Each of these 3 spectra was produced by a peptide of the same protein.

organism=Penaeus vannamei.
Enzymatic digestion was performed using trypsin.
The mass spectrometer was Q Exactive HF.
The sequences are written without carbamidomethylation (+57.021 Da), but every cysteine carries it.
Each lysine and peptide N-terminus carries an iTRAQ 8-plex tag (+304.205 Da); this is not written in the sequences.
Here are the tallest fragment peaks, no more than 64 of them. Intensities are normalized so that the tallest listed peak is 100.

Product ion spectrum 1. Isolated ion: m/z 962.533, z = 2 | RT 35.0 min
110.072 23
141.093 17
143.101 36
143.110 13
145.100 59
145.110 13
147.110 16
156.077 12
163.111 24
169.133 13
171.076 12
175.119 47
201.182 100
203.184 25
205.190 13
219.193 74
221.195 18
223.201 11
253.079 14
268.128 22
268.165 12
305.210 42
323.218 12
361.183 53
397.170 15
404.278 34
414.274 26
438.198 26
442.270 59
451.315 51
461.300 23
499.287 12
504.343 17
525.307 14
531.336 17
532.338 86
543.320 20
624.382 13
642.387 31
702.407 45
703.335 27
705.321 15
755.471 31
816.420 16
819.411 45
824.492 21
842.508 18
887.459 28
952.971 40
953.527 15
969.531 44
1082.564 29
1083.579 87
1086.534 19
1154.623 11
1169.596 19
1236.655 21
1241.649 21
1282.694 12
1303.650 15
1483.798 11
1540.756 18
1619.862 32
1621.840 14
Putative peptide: HTVLSPEEFEK, very strong
Matched peaks: 110.07 immonium H, 305.21 whole tag, 414.27 a(1)+, 442.27 b(1)+, 451.32 y(1)+, 525.31 b(2)-H2O+, 543.32 b(2)+, 624.38 b(3)-H2O+, 642.39 b(3)+, 755.47 b(4)+, 824.49 b(5)-H2O+, 842.51 b(5)+, 953.53 parent-H2O++, 1082.56 y(6)+, 1169.60 y(7)+, 1282.69 y(8)+

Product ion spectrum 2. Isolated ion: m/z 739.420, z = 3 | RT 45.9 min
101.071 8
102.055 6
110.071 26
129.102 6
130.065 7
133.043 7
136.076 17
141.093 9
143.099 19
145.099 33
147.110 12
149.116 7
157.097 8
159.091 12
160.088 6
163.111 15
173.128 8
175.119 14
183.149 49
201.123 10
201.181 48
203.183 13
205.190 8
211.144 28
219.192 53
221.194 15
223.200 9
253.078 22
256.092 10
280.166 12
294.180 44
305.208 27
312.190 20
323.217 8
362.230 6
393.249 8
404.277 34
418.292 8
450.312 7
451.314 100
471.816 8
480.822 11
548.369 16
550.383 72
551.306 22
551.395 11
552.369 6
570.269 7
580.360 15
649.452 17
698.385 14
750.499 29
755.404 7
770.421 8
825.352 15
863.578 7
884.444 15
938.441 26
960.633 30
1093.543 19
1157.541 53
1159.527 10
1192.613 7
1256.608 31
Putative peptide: VM(ox)FGEGTDVPLTVVK, very strong
Matched peaks: 102.06 immonium E, 294.18 internal PLT-H2O, 312.19 internal PLT, 404.28 b(1)+, 451.31 y(1)+, 471.82 y(6)-H2O++, 480.82 y(6)++, 550.38 y(2)+, 551.31 b(2)+, 649.45 y(3)+, 698.39 b(3)+, 750.50 y(4)+, 755.40 b(4)+, 863.58 y(5)+, 884.44 b(5)+, 960.63 y(6)+, 1093.54 b(8)-CH4SO+, 1157.54 b(8)+, 1192.61 b(9)-CH4SO+, 1256.61 b(9)+

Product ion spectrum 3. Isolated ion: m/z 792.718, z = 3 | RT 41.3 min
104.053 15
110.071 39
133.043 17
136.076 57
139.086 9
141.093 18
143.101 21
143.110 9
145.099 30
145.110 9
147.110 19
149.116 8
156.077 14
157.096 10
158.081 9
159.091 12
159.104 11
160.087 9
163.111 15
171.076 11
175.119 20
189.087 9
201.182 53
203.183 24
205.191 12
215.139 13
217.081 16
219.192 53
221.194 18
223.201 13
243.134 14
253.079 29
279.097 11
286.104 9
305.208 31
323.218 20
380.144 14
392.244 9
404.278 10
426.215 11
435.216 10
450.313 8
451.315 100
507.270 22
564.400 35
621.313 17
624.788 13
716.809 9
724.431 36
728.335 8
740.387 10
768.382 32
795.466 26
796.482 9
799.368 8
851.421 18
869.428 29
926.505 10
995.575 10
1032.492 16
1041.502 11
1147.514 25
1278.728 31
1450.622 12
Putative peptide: SDGGFTYDTSDMACLK, very strong
Matched peaks: 104.05 immonium M, 133.04 immonium C(cam), 136.08 immonium Y, 380.14 internal TYD, 392.24 b(1)+, 451.32 y(1)+, 507.27 b(2)+, 564.40 y(2)+, 621.31 b(4)+, 724.43 y(3)+, 740.39 a(5)+, 768.38 b(5)+, 795.47 y(4)+, 851.42 b(6)-H2O+, 869.43 b(6)+, 926.51 y(5)+, 1032.49 b(7)+, 1147.51 b(8)+, 1450.62 b(11)+

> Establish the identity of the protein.
Probable arginine--tRNA ligase, cytoplasmic (C7M84_018799, A0A423SGK5).

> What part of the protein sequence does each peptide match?
VMFGEGTDVPLTVVK (369-383), SDGGFTYDTSDMACLK (384-399), HTVLSPEEFEK (489-499).

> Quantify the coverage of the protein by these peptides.
Covered: 42 of 665 residues = 6%.